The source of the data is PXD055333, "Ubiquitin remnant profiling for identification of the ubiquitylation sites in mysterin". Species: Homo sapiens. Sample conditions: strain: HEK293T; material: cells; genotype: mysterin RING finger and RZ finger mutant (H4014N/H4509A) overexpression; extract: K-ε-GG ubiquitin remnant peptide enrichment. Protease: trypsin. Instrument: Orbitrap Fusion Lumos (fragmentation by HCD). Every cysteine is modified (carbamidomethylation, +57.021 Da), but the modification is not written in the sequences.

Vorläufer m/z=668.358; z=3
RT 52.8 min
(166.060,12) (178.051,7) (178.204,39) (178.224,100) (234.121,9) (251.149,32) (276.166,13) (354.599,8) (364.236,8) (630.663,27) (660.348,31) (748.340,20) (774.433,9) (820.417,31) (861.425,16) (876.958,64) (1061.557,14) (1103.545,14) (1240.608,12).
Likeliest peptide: IHLAQSLHK[GG]LSTACPGR, 0.90
Formula: C85H143N29O25S
Calculated monoisotopic mass: 2002.0531 Da
Intensity explained: 48%
Bond coverage: 7 of 16
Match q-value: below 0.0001
Protein match: Exportin-2 (CSE1L, P55060)
Protein positions: 926-942
Measured neutral mass: 2002.052 Da
What each peak is: 251.149: b2 | 364.236: b3 | 630.663: y16^3 | 748.340: y7 | 820.417: y14^2 | 861.425: y8 | 876.958: y15^2 | 1103.545: y9 | 1240.608: y10